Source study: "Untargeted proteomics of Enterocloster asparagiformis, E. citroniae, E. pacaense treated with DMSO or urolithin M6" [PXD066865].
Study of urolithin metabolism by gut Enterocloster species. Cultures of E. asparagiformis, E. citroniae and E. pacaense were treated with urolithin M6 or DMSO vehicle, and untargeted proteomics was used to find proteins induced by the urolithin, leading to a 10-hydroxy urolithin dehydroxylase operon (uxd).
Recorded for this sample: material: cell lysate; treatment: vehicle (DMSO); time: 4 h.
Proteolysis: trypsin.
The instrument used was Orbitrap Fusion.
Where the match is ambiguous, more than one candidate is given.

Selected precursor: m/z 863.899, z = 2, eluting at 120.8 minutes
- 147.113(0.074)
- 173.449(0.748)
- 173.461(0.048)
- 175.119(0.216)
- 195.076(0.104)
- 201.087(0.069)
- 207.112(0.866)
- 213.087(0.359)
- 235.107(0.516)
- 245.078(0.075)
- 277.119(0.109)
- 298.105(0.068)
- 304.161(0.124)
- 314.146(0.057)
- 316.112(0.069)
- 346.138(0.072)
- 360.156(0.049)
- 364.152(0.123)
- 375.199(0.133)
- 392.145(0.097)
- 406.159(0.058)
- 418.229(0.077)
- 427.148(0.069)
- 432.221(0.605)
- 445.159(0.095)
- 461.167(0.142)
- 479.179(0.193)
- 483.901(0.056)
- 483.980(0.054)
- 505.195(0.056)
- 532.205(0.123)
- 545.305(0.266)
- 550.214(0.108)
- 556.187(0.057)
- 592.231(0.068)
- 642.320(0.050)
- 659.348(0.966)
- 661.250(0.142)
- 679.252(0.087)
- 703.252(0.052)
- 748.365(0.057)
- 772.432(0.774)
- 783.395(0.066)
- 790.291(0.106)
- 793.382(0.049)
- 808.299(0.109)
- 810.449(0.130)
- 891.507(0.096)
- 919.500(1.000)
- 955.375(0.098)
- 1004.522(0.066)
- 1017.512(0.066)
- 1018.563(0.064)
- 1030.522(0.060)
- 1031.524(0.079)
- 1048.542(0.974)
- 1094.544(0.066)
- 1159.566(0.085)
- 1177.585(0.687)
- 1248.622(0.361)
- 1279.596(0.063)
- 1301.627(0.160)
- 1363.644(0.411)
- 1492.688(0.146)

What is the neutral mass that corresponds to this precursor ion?
It is 1725.783 Da, since (m/z − 1.00728) × 2 gives that value.

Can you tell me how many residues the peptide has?
It has 15 residues.

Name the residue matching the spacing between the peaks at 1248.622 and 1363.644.
They sit 115.022 apart, and that matches aspartate (D) (residue mass 115.027).

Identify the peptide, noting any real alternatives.
SFEDAEEFINLGAER
Confidence: 0.99

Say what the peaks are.
y1 = 175.119; y2 = 304.161; y3 = 375.199; y4 = 432.221; y5 = 545.305; y6 = 659.348; y7 = 772.432; y8 = 919.500; y9 = 1048.542; y10 = 1177.585; y11 = 1248.622; y12 = 1363.644; y13 = 1492.688; b2 = 235.107; b3 = 364.152; b4 = 479.179; b5 = 550.214; b6 = 679.252; b7 = 808.299; b8 = 955.375; y6-NH3 = 642.320; y9-NH3 = 1031.524; y10-H2O = 1159.566; b3-H2O = 346.138; b4-H2O = 461.167; b5-H2O = 532.205; b6-H2O = 661.250; b7-H2O = 790.291; a2 = 207.112; AE internal = 201.087; ED internal = 245.078; FE internal = 277.119; EDA-H2O internal = 298.105; EDA internal = 316.112; FED internal = 392.145; EEF internal = 406.159; EDAE internal = 445.159